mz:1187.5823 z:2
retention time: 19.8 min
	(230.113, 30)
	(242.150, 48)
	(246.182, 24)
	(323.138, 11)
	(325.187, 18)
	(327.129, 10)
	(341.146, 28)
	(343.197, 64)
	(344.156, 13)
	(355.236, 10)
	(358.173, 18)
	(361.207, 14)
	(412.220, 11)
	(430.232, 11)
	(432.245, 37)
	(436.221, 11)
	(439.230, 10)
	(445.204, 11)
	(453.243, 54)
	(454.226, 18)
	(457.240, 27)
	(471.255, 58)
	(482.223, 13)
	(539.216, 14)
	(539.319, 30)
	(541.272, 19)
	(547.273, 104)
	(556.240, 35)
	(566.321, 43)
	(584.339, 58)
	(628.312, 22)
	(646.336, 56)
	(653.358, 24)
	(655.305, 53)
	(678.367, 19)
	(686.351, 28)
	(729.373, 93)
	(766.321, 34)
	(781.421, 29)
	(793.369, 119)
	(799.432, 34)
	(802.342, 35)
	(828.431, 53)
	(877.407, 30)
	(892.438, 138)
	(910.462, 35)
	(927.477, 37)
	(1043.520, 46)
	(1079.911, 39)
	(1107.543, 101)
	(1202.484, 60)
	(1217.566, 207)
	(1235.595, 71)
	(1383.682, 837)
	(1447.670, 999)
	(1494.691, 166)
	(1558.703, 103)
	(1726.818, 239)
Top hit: LQTQLSQQPDQSQVM(+15.99)VDADVK [0.99]
Intensity explained: 66%
Cleavages seen: 15 of 20
Protein: Mitochondrial import receptor subunit TOM40 (PPAR00522_LOCUS12529, A0A7S0V429)
Protein positions: 142-162
Observed mass: 2373.150 Da
Order not shown by the fragments: L1-Q2, S6-Q7, P9-D10, S12-Q13, V20-K21
Assignments: int QT (230.113), b2+ (242.150), y2+ (246.182), b3-H2O+ (325.187), int QPD (341.146), b3+ (343.197), int SQQ (344.156), int QTQ (358.173), y3+ (361.207), int TQLS (430.232), y4+ (432.245), b4-H2O+ (453.243), b4-NH3+ (454.226), int QLSQ (457.240), b4+ (471.255), y5+ (547.273), b5-H2O+ (566.321), b5+ (584.339), y6+ (646.336), b6-H2O+ (653.358), int PDQSQV (655.305), y7-CH4SO+ (729.373), b7-H2O+ (781.421), y7+ (793.369), b7+ (799.432), y8+ (892.438), b8-NH3+ (910.462), b8+ (927.477), y10+ (1107.543), y11-H2O+ (1217.566), y11+ (1235.595), y13+ (1447.670), y14-NH3+ (1558.703), y16-CH4SO+ (1726.818)

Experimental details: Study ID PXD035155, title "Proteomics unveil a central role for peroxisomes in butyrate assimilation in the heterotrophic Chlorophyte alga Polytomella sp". The biological material was derived from Polytomella sp. SAG 198.80. Experimental condition: strain: SAG 198.80; material: cells; medium: HBP medium with butyrate (1 gC/L); time: exponential growth phase. enzyme=trypsin. Acquired on Q Exactive HF.